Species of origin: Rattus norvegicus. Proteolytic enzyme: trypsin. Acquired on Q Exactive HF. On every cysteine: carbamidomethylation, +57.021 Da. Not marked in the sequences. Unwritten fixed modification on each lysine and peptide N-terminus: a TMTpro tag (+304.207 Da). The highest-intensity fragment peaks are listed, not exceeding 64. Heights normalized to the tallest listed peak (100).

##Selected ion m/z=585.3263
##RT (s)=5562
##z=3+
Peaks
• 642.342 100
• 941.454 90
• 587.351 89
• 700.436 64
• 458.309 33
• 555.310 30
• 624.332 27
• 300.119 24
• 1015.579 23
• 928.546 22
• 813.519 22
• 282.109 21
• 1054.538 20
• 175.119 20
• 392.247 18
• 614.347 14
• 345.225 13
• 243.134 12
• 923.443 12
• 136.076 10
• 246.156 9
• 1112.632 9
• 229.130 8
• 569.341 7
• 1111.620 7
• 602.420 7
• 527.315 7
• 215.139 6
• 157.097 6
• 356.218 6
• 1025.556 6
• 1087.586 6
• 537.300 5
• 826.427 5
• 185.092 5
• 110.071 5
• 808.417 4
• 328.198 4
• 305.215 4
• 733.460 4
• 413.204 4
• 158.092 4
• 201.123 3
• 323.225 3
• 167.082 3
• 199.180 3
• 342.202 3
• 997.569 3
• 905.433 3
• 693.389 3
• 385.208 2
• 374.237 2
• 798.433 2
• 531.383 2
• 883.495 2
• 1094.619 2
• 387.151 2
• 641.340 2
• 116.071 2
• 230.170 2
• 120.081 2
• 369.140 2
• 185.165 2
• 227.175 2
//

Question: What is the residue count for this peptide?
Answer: Length: 13 residues.

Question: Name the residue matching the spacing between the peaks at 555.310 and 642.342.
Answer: The two peaks differ by 87.032; this matches serine (S), residue mass 87.032.

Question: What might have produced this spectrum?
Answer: SYSPSDLIELVAR 99%

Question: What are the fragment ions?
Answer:
  175.12 y1
  246.16 y2
  345.23 y3
  458.31 y4
  587.35 y5
  700.44 y6
  813.52 y7
  928.55 y8
  1015.58 y9
  1112.63 y10
  392.25 b1
  555.31 b2
  642.34 b3
  826.43 b5
  941.45 b6
  1054.54 b7
  158.09 y1-NH3
  229.13 y2-NH3
  328.20 y3-NH3
  569.34 y5-H2O
  997.57 y9-H2O
  1094.62 y10-H2O
  537.30 b2-H2O
  624.33 b3-H2O
  808.42 b5-H2O
  923.44 b6-H2O
  527.32 a2
  614.35 a3
  798.43 a5
  157.10 internal SP-CO
  167.08 internal SP-H2O
  185.09 internal SP
  199.18 internal LI-CO
  215.14 internal IE-CO
  227.18 internal LI
  243.13 internal IE
  282.11 internal PSD-H2O
  300.12 internal PSD
  342.20 internal DLI
  356.22 internal LIE
  387.15 internal SPSD
  413.20 internal PSDL
  136.08 Imm-Y
  305.22 whole tag

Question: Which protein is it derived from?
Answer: Elongator complex protein 3 (Elp3, D4ACM1), residues 346 to 358 (other genes whose proteins hold it: 1).

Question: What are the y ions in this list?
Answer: y1, y2, y3, y4, y5, y6, y7, y8, y9 and y10.

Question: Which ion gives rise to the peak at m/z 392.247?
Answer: The ion b1 accounts for m/z 392.247: the first residue (S), charge 1+.

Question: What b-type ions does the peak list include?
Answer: b1, b2, b3, b5, b6 and b7.